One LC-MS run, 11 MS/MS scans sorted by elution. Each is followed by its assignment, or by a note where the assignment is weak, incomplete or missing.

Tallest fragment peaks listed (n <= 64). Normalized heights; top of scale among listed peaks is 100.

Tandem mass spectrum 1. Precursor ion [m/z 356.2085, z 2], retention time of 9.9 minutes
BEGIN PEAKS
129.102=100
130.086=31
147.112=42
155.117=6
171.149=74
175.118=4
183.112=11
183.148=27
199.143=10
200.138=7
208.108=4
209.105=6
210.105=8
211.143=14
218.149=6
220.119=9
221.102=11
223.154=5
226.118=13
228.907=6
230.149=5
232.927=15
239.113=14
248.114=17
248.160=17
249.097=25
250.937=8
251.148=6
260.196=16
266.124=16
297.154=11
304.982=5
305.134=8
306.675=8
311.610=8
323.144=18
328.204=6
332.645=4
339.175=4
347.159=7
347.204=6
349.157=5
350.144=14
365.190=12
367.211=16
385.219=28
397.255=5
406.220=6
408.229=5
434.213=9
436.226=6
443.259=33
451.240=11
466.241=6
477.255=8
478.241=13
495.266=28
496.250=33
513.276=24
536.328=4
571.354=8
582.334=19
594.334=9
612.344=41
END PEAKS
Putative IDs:
* GHAVSLK (0.65)
Assignments:
* 129.102 = y1-H2O
* 147.112 = y1
* 130.086 = y1-NH3
* 248.114 = b3-H2O
* 266.124 = b3
* 260.196 = y2
* 365.190 = b4
* 434.213 = b5-H2O
* 347.204 = precursor-H2O(2+)

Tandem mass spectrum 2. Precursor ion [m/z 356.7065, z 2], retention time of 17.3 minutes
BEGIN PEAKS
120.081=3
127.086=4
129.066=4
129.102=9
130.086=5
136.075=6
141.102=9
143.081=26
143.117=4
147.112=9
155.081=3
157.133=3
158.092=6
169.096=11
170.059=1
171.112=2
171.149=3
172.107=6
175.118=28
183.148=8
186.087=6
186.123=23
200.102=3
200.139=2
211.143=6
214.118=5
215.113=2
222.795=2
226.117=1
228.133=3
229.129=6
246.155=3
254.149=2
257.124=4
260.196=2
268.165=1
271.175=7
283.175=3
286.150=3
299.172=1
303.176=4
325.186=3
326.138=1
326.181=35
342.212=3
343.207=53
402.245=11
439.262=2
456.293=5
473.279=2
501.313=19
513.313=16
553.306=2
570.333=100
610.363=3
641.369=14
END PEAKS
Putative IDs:
* AQGIPAR (0.95)
Assignments:
* 343.207 = y3
* 326.181 = y3-NH3
* 175.118 = y1
* 513.313 = y5
* 641.369 = y6
* 172.107 = a2
* 158.092 = y1-NH3
* 229.129 = a3
* 456.293 = y4
* 257.124 = b3
* 246.155 = y2
* 200.102 = b2
* 439.262 = y4-NH3
* 268.165 = internal GIP
* 299.172 = internal QGI

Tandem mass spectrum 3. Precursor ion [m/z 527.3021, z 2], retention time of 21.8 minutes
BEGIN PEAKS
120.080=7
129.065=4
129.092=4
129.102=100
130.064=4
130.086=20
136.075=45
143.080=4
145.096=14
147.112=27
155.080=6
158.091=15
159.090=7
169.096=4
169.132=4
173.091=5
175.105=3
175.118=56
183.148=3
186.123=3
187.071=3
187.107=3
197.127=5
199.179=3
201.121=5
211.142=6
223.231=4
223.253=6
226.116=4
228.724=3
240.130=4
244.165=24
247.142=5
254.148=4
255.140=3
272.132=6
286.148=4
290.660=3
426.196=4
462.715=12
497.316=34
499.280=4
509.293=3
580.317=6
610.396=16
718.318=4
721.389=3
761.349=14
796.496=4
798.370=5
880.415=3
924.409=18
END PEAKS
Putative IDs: no confident match

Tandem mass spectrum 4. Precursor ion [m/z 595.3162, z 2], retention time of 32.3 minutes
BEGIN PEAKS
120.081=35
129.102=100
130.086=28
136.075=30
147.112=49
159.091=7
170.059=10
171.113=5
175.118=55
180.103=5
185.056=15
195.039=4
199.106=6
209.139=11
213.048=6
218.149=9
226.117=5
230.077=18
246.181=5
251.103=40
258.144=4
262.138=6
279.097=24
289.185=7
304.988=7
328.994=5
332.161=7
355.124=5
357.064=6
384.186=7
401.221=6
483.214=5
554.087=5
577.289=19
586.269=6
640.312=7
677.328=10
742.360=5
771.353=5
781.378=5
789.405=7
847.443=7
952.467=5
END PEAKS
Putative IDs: not identified

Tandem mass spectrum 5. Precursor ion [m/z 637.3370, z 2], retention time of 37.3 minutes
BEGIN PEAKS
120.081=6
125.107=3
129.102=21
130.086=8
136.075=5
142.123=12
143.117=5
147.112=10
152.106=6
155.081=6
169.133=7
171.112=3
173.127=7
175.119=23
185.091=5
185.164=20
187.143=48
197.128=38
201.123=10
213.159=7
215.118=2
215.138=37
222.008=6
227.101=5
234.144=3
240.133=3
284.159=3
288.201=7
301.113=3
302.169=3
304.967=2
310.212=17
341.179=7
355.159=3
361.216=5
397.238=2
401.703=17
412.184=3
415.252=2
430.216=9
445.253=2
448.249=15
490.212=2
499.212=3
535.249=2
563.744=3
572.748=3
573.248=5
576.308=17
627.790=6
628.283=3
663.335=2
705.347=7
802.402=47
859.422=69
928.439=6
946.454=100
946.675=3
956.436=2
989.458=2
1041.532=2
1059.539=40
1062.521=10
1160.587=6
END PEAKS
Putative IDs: unknown

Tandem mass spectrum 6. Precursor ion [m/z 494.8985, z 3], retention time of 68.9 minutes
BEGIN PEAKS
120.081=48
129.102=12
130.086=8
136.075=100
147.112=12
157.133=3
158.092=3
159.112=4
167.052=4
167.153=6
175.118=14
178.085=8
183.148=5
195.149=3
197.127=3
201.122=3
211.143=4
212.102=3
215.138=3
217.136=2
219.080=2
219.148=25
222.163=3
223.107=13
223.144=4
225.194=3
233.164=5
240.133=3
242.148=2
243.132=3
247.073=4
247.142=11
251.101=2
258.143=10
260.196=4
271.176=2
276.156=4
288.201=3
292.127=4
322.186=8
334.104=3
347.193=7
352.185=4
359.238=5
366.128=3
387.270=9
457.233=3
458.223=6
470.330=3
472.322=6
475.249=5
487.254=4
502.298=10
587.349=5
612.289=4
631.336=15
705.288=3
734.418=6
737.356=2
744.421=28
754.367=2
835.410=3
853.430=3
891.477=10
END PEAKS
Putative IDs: unassigned

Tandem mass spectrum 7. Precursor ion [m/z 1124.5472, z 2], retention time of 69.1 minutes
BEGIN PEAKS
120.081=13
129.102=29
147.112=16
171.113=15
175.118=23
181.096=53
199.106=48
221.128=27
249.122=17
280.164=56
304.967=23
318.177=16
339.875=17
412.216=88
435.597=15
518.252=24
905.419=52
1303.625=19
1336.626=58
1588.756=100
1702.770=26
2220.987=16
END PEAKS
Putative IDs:
* TFPTVNPSTGEVIC[Carbamidomethyl]QVAEGNK (0.90)
Assignments:
* 1588.756 = y15
* 412.216 = internal PTVN
* 905.419 = y8
* 129.102 = y1-H2O
* 221.128 = a2
* 518.252 = y5
* 1303.625 = y12
* 249.122 = b2
* 318.177 = y3
* 147.112 = y1
* 120.081 = imm(F)

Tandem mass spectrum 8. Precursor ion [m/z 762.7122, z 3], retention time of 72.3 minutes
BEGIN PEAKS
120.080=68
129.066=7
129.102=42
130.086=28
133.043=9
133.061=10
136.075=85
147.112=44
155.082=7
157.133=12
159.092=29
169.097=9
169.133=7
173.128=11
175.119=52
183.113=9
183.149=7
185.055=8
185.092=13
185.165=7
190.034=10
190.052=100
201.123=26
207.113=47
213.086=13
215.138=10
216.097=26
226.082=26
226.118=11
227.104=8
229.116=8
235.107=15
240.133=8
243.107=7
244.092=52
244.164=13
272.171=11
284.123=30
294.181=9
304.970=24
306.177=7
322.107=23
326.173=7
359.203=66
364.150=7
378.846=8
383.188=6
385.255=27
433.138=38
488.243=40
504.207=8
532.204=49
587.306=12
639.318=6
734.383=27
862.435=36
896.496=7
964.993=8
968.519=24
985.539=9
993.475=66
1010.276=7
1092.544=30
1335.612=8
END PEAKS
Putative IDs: unknown

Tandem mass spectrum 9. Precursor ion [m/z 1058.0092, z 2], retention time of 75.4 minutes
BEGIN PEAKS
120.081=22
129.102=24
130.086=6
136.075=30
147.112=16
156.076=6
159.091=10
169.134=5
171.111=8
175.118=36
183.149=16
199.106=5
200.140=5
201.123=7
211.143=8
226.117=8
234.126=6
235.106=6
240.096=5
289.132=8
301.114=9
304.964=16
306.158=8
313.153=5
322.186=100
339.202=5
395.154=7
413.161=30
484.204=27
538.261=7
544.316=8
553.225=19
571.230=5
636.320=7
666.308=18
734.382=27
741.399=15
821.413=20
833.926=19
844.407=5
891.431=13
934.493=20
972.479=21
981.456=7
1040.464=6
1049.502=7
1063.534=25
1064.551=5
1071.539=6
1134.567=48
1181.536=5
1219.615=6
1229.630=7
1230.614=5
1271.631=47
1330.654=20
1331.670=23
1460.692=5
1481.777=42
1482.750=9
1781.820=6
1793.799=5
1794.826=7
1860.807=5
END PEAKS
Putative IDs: no peptide assigned

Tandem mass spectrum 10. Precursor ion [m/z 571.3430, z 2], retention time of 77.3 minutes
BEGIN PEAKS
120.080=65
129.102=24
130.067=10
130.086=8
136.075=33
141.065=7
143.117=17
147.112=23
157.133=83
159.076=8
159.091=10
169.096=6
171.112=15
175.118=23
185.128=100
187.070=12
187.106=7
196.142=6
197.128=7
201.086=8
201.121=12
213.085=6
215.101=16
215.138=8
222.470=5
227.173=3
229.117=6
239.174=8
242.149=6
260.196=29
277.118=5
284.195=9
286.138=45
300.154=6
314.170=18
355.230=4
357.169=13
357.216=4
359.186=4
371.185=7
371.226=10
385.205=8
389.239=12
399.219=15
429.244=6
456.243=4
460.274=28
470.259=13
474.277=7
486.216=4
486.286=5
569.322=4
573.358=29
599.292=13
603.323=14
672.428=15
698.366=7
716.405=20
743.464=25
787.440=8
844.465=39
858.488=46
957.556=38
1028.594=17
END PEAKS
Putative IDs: not identified

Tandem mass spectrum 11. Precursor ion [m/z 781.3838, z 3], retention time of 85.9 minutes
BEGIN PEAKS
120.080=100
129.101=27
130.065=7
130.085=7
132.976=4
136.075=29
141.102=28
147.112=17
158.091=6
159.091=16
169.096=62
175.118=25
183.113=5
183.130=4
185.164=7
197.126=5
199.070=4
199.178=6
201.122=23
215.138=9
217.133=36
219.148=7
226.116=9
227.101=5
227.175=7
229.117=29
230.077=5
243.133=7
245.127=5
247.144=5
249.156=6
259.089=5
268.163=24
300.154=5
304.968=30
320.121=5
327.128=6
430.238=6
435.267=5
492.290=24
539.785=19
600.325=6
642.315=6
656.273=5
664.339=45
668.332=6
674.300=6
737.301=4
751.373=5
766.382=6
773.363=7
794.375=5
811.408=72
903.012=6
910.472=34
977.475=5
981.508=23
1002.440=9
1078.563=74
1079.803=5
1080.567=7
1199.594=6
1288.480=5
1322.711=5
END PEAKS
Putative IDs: no reliable match

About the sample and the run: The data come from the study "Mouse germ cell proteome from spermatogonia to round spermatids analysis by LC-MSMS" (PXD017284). The sample was obtained from Mus musculus. Recorded for this sample: material: male germ cells; fraction: fraction 2. The peptides result from digestion with trypsin. Instrument: Q Exactive HF; fragmentation: HCD.